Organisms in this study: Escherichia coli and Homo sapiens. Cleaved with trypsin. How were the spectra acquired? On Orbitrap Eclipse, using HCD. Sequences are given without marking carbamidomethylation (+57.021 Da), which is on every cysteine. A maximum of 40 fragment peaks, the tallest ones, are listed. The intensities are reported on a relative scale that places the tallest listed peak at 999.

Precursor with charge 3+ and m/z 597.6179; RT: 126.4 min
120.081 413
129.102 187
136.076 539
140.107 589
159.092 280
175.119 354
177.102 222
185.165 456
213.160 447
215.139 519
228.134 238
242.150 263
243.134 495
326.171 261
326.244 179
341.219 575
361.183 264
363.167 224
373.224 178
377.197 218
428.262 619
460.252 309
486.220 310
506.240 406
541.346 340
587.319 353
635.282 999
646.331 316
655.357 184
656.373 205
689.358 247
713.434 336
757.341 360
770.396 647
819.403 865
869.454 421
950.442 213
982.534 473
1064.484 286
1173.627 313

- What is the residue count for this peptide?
  14 residues.

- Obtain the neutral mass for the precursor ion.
  Subtract 1.00728 from the m/z and multiply the result by 3: 1789.832 Da.

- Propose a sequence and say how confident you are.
    LQDEIQNMK(prop)EEMAR, 0.90

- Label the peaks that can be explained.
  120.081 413 ?
129.102 187 ?
136.076 539 ?
140.107 589 ?
159.092 280 ?
175.119 354 y1
177.102 222 ?
185.165 456 ?
213.160 447 ?
215.139 519 ?
228.134 238 ?
242.150 263 b2
243.134 495 ?
326.171 261 ?
326.244 179 ?
341.219 575 ?
361.183 264 ?
363.167 224 ?
373.224 178 ?
377.197 218 y3
428.262 619 ?
460.252 309 ?
486.220 310 b4
506.240 406 y4
541.346 340 ?
587.319 353 ?
635.282 999 y5
646.331 316 ?
655.357 184 ?
656.373 205 ?
689.358 247 ?
713.434 336 ?
757.341 360 ?
770.396 647 ?
819.403 865 y6
869.454 421 ?
950.442 213 y7
982.534 473 ?
1064.484 286 y8
1173.627 313 ?

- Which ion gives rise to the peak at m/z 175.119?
  The ion y1 gives the peak at m/z 175.119; it corresponds to the last residue (R), charge 1+.

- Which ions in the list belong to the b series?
  b2 and b4.

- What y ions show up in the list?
  y1, y3, y4, y5, y6, y7 and y8.